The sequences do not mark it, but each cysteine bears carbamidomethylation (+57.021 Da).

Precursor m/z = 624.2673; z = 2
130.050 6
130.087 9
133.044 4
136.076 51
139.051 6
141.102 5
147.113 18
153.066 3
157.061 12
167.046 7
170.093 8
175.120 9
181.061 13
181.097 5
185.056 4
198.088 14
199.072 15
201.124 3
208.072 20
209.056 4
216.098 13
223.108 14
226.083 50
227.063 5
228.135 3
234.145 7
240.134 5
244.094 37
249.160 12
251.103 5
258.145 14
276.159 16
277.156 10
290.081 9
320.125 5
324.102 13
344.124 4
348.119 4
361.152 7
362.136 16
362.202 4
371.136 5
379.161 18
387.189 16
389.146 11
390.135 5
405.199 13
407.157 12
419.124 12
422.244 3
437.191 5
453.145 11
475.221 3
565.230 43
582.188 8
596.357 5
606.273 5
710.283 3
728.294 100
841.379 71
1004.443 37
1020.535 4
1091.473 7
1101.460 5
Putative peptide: (ac)-NSYIYCEEK
P(correct): 90%
Calculated mass: 1246.5176 Da | Precursor error: +2.0 ppm | Share of listed intensity explained: 75% | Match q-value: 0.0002 | Observed mass: 1246.520 Da | Residues the ladder does not order: none
Fragment assignments: {"130.09": "y1-NH3", "133.04": "C(cam) immonium", "136.08": "Y immonium", "147.11": "y1", "157.06": "b1", "216.10": "a2", "223.11": "int(SY-CO)", "226.08": "b2-H2O", "244.09": "b2", "249.16": "int(YI-CO)", "251.10": "int(SY)", "258.15": "y2-H2O", "276.16": "y2", "277.16": "int(YI)", "290.08": "int(CE)", "324.10": "int(YC)", "379.16": "a3", "387.19": "y3-H2O", "389.15": "b3-H2O", "390.14": "b3-NH3", "405.20": "y3", "407.16": "b3", "419.12": "int(CEE)", "453.15": "int(YCE)", "565.23": "y4", "582.19": "int(YCEE)", "710.28": "y5-H2O", "728.29": "y5", "841.38": "y6", "1004.44": "y7", "1091.47": "y8"}

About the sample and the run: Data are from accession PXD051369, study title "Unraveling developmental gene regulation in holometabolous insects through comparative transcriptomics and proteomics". The sample material stems from Bombyx mori. Experimental condition: material: whole animal; time: pupa, day 3 post-pupation; stage: pupa. The digesting enzyme was trypsin. Acquisition details: instrument Orbitrap Exploris 480, fragmentation HCD.